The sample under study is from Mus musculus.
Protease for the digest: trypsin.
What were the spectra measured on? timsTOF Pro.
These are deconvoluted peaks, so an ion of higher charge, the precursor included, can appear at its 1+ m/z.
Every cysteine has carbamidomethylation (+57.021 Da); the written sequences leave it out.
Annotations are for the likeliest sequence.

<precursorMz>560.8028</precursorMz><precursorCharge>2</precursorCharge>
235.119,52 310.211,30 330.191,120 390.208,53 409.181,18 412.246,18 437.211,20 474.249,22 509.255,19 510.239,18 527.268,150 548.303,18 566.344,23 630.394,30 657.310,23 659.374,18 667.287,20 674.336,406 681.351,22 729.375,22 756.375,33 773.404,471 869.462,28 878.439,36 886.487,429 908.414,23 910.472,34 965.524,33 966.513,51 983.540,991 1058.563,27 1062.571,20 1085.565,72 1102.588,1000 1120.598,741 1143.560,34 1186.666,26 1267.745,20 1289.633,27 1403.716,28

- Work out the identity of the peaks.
  - 390.21: y3
- 527.27: y4
- 674.34: y5
- 773.40: y6
- 886.49: y7
- 983.54: y8
- 235.12: b2
- 509.26: y4-H2O
- 510.24: y4-NH3
- 657.31: y5-NH3
- 756.38: y6-NH3
- 869.46: y7-NH3
- 965.52: y8-H2O
- 966.51: y8-NH3
- 330.19: b3-H2O
- 1120.60: parent
- 310.21: int. PLV

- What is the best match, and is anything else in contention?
  1. HPLVFHTNR (99%)

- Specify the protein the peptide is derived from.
  GTP-binding nuclear protein Ran (Ran, P62827), residues 48 to 56.

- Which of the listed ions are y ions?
  y3, y4, y5, y6, y7 and y8.